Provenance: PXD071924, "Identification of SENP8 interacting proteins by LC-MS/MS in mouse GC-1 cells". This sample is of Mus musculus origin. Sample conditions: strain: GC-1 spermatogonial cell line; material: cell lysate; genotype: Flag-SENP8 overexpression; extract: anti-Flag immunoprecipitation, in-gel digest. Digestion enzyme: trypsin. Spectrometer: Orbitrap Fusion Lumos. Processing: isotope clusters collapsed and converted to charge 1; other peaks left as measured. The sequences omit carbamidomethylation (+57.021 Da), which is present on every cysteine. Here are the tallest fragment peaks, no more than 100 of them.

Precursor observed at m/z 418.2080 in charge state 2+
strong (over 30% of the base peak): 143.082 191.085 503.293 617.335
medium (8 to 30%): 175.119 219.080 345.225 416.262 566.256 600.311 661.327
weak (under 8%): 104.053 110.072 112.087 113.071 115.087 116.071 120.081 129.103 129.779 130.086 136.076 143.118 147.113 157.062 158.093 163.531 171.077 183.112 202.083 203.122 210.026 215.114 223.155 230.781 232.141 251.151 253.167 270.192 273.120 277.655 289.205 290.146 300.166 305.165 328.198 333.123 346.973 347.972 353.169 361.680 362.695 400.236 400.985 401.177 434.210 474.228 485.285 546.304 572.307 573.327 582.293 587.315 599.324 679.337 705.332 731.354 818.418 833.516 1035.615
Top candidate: SMNSALGR
ID confidence: confident, 99%
Formula: C32H58N12O12S; Share of listed intensity explained: 62%; Cleavages seen: 6 of 7; From protein: Aminoacyl tRNA synthase complex-interacting multifunctional protein 2 (Aimp2, Q8R010); Position in protein: 258-265; Taxon: Mus musculus; Precursor neutral mass: 834.401 Da; Residues the ladder does not order: S1-M2
Matched peaks: immonium M 104.053 | immonium R-17 112.087 | y1-17 158.093 | y1 175.119 | a2 191.085 | internal-NS 202.083 | y2-17 215.114 | b2 219.080 | y2 232.141 | internal-NSA 273.120 | y6-18^2 300.166 | y3-17 328.198 | b3 333.123 | y3 345.225 | y4 416.262 | y5-18 485.285 | y5 503.293 | y6-18 599.324 | y6-17 600.311 | y6 617.335 | y7-17 731.354